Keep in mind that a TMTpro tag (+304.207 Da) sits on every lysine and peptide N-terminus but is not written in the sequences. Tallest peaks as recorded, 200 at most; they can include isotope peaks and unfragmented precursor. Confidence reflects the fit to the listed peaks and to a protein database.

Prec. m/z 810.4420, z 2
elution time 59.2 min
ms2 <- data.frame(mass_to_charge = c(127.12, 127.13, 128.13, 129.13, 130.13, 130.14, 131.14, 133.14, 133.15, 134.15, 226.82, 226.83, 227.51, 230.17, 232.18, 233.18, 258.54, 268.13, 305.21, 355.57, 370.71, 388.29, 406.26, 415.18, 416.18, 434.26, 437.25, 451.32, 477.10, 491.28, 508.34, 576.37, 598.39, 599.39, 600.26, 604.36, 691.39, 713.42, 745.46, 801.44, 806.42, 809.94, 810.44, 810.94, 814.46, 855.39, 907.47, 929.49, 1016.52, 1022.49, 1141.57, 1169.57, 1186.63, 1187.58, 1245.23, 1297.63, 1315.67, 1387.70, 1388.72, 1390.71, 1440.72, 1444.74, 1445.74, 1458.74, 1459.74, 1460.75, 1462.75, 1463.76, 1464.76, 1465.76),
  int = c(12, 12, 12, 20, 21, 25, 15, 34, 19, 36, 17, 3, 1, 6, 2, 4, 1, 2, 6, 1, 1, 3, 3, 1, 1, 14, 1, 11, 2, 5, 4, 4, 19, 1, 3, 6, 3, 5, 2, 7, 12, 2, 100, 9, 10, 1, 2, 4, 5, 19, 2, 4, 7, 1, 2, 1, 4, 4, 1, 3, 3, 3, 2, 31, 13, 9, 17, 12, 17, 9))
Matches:
1. EGLSDTDFK - very strong, 99%
Mods: only the fixed ones
Intensity explained: 71%
Backbone bonds with an ion: 8 of 8
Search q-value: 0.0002
Protein match: Alkylphosphonate ABC tranporter (phoD, Q6MPJ4)
Residues: 159-167
Order not shown by the fragments: none
Annotated peaks: 127.12 -> reporter ion, 127.13 -> reporter ion, 128.13 -> reporter ion, 129.13 -> reporter ion, 130.13 -> reporter ion, 130.14 -> reporter ion, 131.14 -> reporter ion, 133.14 -> reporter ion, 133.15 -> reporter ion, 134.15 -> reporter ion, 305.21 -> whole tag, 406.26 -> a1, 434.26 -> b1, 451.32 -> y1, 491.28 -> b2, 576.37 -> a3, 598.39 -> y2, 599.39 -> y2+i, 604.36 -> b3, 691.39 -> b4, 713.42 -> y3, 801.44 -> prec-18(2+), 806.42 -> b5, 810.44 -> prec(2+), 810.94 -> prec(2+)+i, 814.46 -> y4, 907.47 -> b6, 929.49 -> y5, 1016.52 -> y6, 1022.49 -> b7, 1141.57 -> a8, 1169.57 -> b8, 1186.63 -> y8

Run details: The sample derives from Bdellovibrio bacteriovorus HD100. Conditions of this sample: strain: HD100 and K-12 MG1655; material: cell pellet; genotype: wild type; medium: Ca/HEPES buffer. Cleavage enzyme: trypsin. The data come from Orbitrap Fusion Lumos.